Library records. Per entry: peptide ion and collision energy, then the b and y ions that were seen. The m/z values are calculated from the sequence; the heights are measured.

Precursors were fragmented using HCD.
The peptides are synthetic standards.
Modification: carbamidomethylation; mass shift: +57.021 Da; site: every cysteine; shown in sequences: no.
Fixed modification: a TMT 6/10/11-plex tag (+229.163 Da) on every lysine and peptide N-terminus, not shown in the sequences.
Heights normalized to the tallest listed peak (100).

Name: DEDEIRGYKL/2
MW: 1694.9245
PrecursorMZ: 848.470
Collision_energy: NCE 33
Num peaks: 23
345.197 14 b(1)
433.276 2 y(5)^2+
474.240 8 b(2)
489.360 6 y(2)
489.819 14 y(6)^2+
494.251 2 b(6)^2+
554.340 42 y(7)^2+
589.267 35 b(3)
604.293 1 b(8)^2+
611.853 17 y(8)^2+
652.423 2 y(3)
676.375 100 y(9)^2+
709.445 17 y(4)
718.309 17 b(4)
782.922 26 b(9)^2+
865.546 5 y(5)
978.630 13 y(6)
987.494 7 b(6)
1044.516 1 b(7)
1107.672 14 y(7)
1207.579 1 b(8)
1222.699 5 y(8)
1351.742 5 y(9)

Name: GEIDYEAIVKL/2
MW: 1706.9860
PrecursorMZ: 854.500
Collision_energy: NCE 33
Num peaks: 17
416.234 30 b(2)
489.360 42 y(2)
529.318 12 b(3)
588.428 30 y(3)
644.345 88 b(4)
701.512 10 y(4)
772.549 21 y(5)
788.953 100 b(10)^2+
807.409 11 b(5)
901.592 11 y(6)
936.451 19 b(6)
1007.488 25 b(7)
1064.655 37 y(7)
1120.572 23 b(8)
1179.682 15 y(8)
1219.641 19 b(9)
1292.766 9 y(9)

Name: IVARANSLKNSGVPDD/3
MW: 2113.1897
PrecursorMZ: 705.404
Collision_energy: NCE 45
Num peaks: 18
134.045 3 y(1)
249.072 31 y(2)
335.234 11 b(4)^2+
343.254 59 b(1)
346.124 100 y(3)
427.774 3 b(6)^2+
442.323 44 b(2)
471.290 7 b(7)^2+
513.360 27 b(3)
527.832 3 b(8)^2+
669.461 6 b(4)
706.461 10 b(9)^2+
763.483 9 b(10)^2+
806.999 13 b(11)^2+
835.509 15 b(12)^2+
854.541 6 b(6)
941.573 3 b(7)
1054.657 9 b(8)

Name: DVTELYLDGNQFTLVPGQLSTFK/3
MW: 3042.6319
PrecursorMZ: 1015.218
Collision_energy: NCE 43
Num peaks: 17
345.197 23 b(1)
376.276 29 y(1)
444.266 15 b(2)
523.344 24 y(2)
545.313 18 b(3)
624.392 16 y(3)
674.356 80 b(4)
711.424 24 y(4)
787.440 100 b(5)
824.508 15 y(5)
950.503 65 b(6)
1009.588 5 y(7)
1063.587 14 b(7)
1106.641 47 y(8)
1178.614 23 b(8)
1235.636 5 b(9)
1349.679 5 b(10)

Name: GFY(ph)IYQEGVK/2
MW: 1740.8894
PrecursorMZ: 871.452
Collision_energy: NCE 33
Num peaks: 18
287.192 35 b(1)
376.276 100 y(1)
434.260 29 b(2)
475.344 15 y(2)
532.366 78 y(3)
661.408 29 y(4)
677.290 29 b(3)
789.467 25 y(5)
790.374 28 b(4)
952.530 31 y(6)
953.437 17 b(5)
1065.614 10 y(7)
1081.496 17 b(6)
1210.538 19 b(7)
1267.560 9 b(8)
1308.644 5 y(8)
1366.628 12 b(9)
1455.712 5 y(9)

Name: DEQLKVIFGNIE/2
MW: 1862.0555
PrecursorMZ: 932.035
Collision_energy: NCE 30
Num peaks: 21
261.145 3 y(2)
345.197 14 b(1)
474.240 8 b(2)
579.277 5 y(5)
586.358 34 b(6)^2+
602.298 6 b(3)
642.900 59 b(7)^2+
692.361 3 y(6)
715.382 5 b(4)
716.434 50 b(8)^2+
744.945 21 b(9)^2+
801.966 100 b(10)^2+
858.508 86 b(11)^2+
1072.640 4 b(5)
1148.688 3 y(8)
1171.709 7 b(6)
1261.772 2 y(9)
1284.793 7 b(7)
1389.830 2 y(10)
1431.861 2 b(8)
1518.873 3 y(11)

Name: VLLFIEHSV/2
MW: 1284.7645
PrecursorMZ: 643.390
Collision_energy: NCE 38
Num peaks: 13
118.086 1 y(1)
205.118 7 y(2)
329.239 26 b(1)
342.177 32 y(3)
442.323 36 b(2)
471.220 5 y(4)
541.334 26 b(7)^2+
555.407 71 b(3)
584.304 1 y(5)
584.850 15 b(8)^2+
702.475 100 b(4)
815.559 45 b(5)
944.602 72 b(6)

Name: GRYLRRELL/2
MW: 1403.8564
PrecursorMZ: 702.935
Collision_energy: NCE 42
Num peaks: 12
132.102 12 y(1)
438.274 33 b(5)^2+
443.293 33 b(2)
516.325 100 b(6)^2+
530.330 60 y(4)
559.843 28 y(8)^2+
580.846 23 b(7)^2+
606.356 30 b(3)
637.388 35 b(8)^2+
719.440 16 b(4)
875.541 16 b(5)
962.578 23 y(7)

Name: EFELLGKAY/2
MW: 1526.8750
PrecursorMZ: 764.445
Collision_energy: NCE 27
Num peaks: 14
359.213 25 b(1)
506.281 13 b(2)
610.376 8 y(3)
635.324 34 b(3)
638.389 51 b(7)^2+
667.398 40 y(4)
673.908 100 b(8)^2+
748.408 34 b(4)
780.482 28 y(5)
861.492 32 b(5)
893.566 27 y(6)
918.513 9 b(6)
1022.608 20 y(7)
1169.677 28 y(8)